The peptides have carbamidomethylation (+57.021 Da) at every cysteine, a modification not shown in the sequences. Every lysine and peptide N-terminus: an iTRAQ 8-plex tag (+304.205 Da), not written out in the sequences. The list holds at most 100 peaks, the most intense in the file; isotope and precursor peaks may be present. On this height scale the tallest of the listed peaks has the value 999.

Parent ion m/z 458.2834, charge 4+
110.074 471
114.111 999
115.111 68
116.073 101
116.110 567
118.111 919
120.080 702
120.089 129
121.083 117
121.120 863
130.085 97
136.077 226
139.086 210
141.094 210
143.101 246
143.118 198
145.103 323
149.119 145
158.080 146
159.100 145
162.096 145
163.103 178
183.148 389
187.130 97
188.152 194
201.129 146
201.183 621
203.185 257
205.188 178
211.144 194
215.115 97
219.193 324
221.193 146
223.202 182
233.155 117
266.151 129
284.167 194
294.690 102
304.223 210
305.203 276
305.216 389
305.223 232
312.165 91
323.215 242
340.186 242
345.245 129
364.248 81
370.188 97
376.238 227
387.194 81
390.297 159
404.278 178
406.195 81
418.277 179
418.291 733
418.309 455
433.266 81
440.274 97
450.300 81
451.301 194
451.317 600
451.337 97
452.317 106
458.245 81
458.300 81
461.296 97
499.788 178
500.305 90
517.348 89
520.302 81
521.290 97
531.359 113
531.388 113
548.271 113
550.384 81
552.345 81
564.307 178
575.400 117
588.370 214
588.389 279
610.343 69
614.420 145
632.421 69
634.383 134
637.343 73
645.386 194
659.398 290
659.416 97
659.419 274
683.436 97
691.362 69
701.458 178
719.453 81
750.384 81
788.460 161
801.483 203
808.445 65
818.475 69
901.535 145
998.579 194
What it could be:
- IITSLPIEAHK (0.99)
Modified residues: only the fixed ones; Calculated monoisotopic mass: 1829.1236 Da; Error: -10.4 ppm; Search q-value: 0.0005; Source protein: VWFA domain-containing protein (COL6A6, A0ABI7ZNB0); Location: 55-65; Neutral mass: 1829.104 Da; Residues whose order the peaks leave open: none
Assigned peaks: 114.111 tag reporter; 118.111 tag reporter; 121.120 tag reporter; 418.291 b1; 451.317 y1; 116.110 tag reporter; 110.074 immonium H; 340.186 internal PIE; 588.370 y2; 998.579 y6; 499.788 y6^2; 701.458 b4-H2O; 788.460 y4; 390.297 a1; 614.420 b3-H2O; 901.535 y5; 531.388 b2; 452.317 y1 M+1; 294.690 y2^2; 659.416 y3; 719.453 b4; 632.421 b3; 115.111 tag reporter

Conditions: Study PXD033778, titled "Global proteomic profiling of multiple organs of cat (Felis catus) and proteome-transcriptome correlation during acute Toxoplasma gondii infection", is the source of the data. Source species: Felis catus. The sample: time: 7 days post-infection. The protease used was trypsin. Acquisition was done on TripleTOF 5600.